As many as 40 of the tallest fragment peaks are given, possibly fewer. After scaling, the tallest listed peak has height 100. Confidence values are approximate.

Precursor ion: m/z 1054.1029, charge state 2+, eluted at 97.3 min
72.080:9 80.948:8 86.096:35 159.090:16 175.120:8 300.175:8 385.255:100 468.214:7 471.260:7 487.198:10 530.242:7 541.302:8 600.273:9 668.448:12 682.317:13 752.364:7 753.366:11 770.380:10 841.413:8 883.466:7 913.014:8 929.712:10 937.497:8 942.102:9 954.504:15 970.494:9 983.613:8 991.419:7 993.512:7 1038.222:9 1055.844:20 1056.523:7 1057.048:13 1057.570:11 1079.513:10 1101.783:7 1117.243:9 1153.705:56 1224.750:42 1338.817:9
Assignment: GIIWNDALAPFQIALVPLR - 90%
Molecular formula: C101H159N25O24; Calculated mass: 2106.1990 Da; Share of listed intensity explained: 60%; Bonds covered: 6 of 18; Protein match: Proline--tRNA ligase (proS, A0A7L9GGE4); Organism: Pseudomonas taiwanensis; Observed mass: 2106.191 Da
Peak labels: imm(V) (72.080); imm(L/I) (86.096); imm(W) (159.090); y1+ (175.120); y3+ (385.255); y6+ (668.448); b6-NH3+ (682.317); b7-H2O+ (752.364); b7-NH3+ (753.366); b7+ (770.380); b8+ (883.466); b9+ (954.504); y10+ (1153.705); y11+ (1224.750)

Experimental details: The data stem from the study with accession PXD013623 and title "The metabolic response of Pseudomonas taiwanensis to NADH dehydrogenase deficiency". The sample analysed here came from Pseudomonas taiwanensis. Sample conditions: strain: VLB120; material: cells. Proteolysis: trypsin. Acquisition instrument: 6550 iFunnel Q-TOF LC/MS.